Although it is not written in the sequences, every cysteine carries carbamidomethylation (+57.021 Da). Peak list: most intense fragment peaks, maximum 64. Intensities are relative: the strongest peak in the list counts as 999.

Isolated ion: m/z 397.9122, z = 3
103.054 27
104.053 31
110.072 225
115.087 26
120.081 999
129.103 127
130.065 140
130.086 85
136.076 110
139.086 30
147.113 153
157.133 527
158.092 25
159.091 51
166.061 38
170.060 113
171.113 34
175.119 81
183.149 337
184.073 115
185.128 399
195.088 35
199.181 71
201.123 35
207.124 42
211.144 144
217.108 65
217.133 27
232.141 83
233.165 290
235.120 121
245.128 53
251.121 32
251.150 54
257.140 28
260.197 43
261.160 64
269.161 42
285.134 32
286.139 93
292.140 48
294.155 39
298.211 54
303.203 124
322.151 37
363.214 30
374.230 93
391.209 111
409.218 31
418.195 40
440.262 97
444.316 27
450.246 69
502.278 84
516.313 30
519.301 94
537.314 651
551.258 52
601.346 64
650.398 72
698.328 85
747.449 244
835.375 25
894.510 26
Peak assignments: 147.113 = y1, 303.203 = y3, 440.262 = y4, 537.314 = y5, 269.161 = y5^2, 650.398 = y6, 747.449 = y7, 374.230 = y7^2, 894.510 = y8, 185.128 = b2, 298.211 = b3, 129.103 = y1-18, 130.086 = y1-17, 157.133 = a2, 183.149 = int. PL-28, 195.088 = int. HG, 207.124 = int. PH-28, 211.144 = int. PL, 217.133 = int. FP-28, 233.165 = int. LF-28, 235.120 = int. PH, 245.128 = int. FP, 261.160 = int. LF, 292.140 = int. PHG, 294.155 = int. HGV, 391.209 = int. PHGV, 502.278 = int. PLPHG, 601.346 = int. PLPHGV, 110.072 = Imm-H, 120.081 = Imm-F
First choice: LALFPLPHGVK, 99%
Precursor error: -2.3 ppm
Explained intensity: 74%
Bonds covered: 8 of 10
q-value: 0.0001
Taxon: Neurospora crassa
Observed mass: 1190.715 Da
Residues the ladder does not order: L1-A2, G9-V10

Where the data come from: Taxon: Neurospora crassa. Recorded for this sample: strain: FGSC 2489; genotype: wild type; medium: Vogel's salts, pre-grown on 2% sucrose; treatment: glucomannodextrins; dose: 2 mM; time: 2 minute. Digested with trypsin. The instrument in this experiment was Q Exactive.